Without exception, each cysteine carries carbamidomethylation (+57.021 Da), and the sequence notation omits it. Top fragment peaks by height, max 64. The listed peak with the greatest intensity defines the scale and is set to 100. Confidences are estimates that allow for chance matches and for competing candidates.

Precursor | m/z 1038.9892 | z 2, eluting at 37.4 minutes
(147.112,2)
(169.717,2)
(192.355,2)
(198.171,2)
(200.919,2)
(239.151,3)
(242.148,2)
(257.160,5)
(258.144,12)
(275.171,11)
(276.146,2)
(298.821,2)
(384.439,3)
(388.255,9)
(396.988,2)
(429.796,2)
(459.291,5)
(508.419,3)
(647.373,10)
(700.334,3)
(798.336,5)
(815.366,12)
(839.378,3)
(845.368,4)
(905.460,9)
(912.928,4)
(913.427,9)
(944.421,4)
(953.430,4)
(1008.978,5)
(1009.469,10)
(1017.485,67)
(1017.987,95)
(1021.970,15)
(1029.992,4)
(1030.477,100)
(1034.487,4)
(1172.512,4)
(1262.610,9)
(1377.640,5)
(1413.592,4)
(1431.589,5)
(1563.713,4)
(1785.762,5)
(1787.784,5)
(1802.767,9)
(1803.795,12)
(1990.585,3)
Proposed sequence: [Carbamyl]-KRGEGEDEVEEESTALQK, probability 0.99
Modifications: carbamylation on the N-terminus; Chemical formula: C83H137N25O37; Calculated mass: 2075.9607 Da; Precursor mass error: +1.5 ppm; Bonds covered: 12 of 17; Protein match: Remodeling and spacing factor 1 (RSF1, Q96T23); Position in protein: 799-816; Observed mass: 2075.964 Da; Order not fixed by the main ion series: R2-E4, G5-E6, S13-T14
Ions assigned:
parent-NH3++ 1030.477
y9-NH3 1017.485
b7 815.366
y2-NH3 258.144
y2 275.171
y6 647.373
y3 388.255
y8 905.460
y11 1262.610
b7-NH3 798.336
y2-H2O 257.160
y4 459.291
b16-NH3 1785.762
y12 1377.640
b12-NH3 1413.592
parent-H2O++ 1029.992
b10 1172.512
b15++ 845.368
b8 944.421
y14 1563.713
y9 1034.487
y17++ 953.430
b6 700.334
internal LQ 242.148
y1 147.112

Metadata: The sample originates from Homo sapiens. Experimental condition: strain: U2OS; treatment: untreated; time: 0 h; extract: His10-SUMO-2 conjugate purification (denaturing). The peptides result from digestion with trypsin. Fragmentation: HCD.